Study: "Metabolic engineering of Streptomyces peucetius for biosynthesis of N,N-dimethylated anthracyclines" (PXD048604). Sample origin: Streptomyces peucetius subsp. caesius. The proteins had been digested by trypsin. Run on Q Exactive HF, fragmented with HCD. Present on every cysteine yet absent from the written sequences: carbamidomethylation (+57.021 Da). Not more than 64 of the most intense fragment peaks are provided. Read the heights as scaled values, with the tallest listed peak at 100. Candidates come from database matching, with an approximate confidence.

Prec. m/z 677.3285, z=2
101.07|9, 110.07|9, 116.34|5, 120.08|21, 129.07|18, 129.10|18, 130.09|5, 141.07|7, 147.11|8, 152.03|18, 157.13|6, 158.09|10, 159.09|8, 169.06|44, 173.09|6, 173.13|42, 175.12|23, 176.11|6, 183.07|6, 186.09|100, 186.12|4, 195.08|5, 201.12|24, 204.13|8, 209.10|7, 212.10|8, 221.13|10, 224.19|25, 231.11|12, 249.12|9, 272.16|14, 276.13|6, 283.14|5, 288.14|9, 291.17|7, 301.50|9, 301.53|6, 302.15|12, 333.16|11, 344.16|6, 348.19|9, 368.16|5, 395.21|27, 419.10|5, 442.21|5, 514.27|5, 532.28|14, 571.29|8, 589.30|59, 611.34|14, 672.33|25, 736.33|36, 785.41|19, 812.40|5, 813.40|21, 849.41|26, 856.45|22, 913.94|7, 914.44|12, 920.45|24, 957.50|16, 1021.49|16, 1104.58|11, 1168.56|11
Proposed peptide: GQFTAIM(ox)GPSGSGK, 99%
Modifications: oxidation on M7
Precursor error: +2.2 ppm
Backbone bonds with an ion: 11 of 13
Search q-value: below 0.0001
Source protein: ABC transporter ATP-binding protein (OGH68_14380, A0ABY6I6B7)
Taxon: Streptomyces peucetius
Ions assigned:
101.07|9 [immonium Q], 110.07|9 [?], 116.34|5 [?], 120.08|21 [immonium F], 129.07|18 [?], 129.10|18 [y1-H2O], 130.09|5 [y1-NH3], 141.07|7 [?], 147.11|8 [y1], 152.03|18 [?], 157.13|6 [?], 158.09|10 [a2], 159.09|8 [?], 169.06|44 [b2-NH3], 173.09|6 [internal-TA], 173.13|42 [?], 175.12|23 [?], 176.11|6 [?], 183.07|6 [?], 186.09|100 [b2], 186.12|4 [?], 195.08|5 [?], 201.12|24 [?], 204.13|8 [y2], 209.10|7 [?], 212.10|8 [?], 221.13|10 [internal-FT-CO], 224.19|25 [?], 231.11|12 [internal-FT-H2O], 249.12|9 [internal-FT], 272.16|14 [?], 276.13|6 [internal-QF], 283.14|5 [?], 288.14|9 [?], 291.17|7 [y3], 301.50|9 [?], 301.53|6 [?], 302.15|12 [?], 333.16|11 [b3], 344.16|6 [?], 348.19|9 [y4], 368.16|5 [?], 395.21|27 [?], 419.10|5 [?], 442.21|5 [?], 514.27|5 [y6-H2O], 532.28|14 [y6], 571.29|8 [y7-H2O], 589.30|59 [y7], 611.34|14 [?], 672.33|25 [y8-CH4SO], 736.33|36 [y8], 785.41|19 [y9-CH4SO], 812.40|5 [?], 813.40|21 [?], 849.41|26 [y9], 856.45|22 [y10-CH4SO], 913.94|7 [?], 914.44|12 [?], 920.45|24 [y10], 957.50|16 [y11-CH4SO], 1021.49|16 [y11], 1104.58|11 [y12-CH4SO], 1168.56|11 [y12]